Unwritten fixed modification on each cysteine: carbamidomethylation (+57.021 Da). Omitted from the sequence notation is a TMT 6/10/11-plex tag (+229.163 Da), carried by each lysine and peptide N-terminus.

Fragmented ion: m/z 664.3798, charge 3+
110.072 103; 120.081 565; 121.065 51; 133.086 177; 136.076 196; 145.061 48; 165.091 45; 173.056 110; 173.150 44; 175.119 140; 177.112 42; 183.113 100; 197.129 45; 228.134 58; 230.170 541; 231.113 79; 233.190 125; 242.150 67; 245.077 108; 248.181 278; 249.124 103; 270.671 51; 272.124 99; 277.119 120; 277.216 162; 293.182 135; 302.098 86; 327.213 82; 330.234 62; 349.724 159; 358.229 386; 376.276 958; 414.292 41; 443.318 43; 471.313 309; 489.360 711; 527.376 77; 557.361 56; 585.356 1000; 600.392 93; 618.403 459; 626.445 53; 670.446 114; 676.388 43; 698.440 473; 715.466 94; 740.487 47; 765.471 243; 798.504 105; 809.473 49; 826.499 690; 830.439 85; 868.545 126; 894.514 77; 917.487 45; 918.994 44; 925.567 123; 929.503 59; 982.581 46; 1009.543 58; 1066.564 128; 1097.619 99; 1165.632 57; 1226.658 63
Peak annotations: y1+ +K 376.276, y2+ +I 489.360, y3+ +E 618.403, y4+ +F 765.471, y5+ +E 894.514, y6+ +D 1009.543, y7+ +G 1066.564, y8+ +V 1165.632, b1+ +Q 358.229, b2+ +L 471.313, b3+ +N 585.356, b4+ +L 698.440, b5+ +Q 826.499, b6+ +V 925.567, b7+ +G 982.581, b8+ +D 1097.619, b9+ +E 1226.658, y3-H2O+ 600.392, b5-NH3+ 809.473, a1+ 330.234, a2+ 443.318, a3+ 557.361, a4+ 670.446, a5+ 798.504, int(GD-CO) 145.061, int(GD) 173.056, int(LN) 228.134, int(LQ) 242.150, int(DE) 245.077, int(EF-CO) 249.124, int(VGD) 272.124, int(EF) 277.119, int(GDE) 302.098, Imm-F 120.081, cleaved tag 230.170
Sequences that fit:
- QLNLQVGDEFEIK: very high
Modifications: only the fixed ones
Elemental formula: C84[13C]8H149N19[15N]2O27
Calculated mass: 1990.1141 Da
Bonds covered: 12 of 12
From protein: Transcriptional regulator AbrB (Synpcc7942_1969, Q31LS0)
Residues: 93-105
Order not shown by the fragments: none

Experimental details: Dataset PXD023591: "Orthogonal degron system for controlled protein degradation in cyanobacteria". Organism: Synechococcus elongatus PCC 7942 = FACHB-805. Experimental condition: strain: PCC 7942; method: TMT labelling, nanoLC-MS/MS Q Exactive HF-X, HCD DDA; mixed conditions: uninduced, 2 h induced, 4 h induced degron system (3 replicates each). The protease used was trypsin.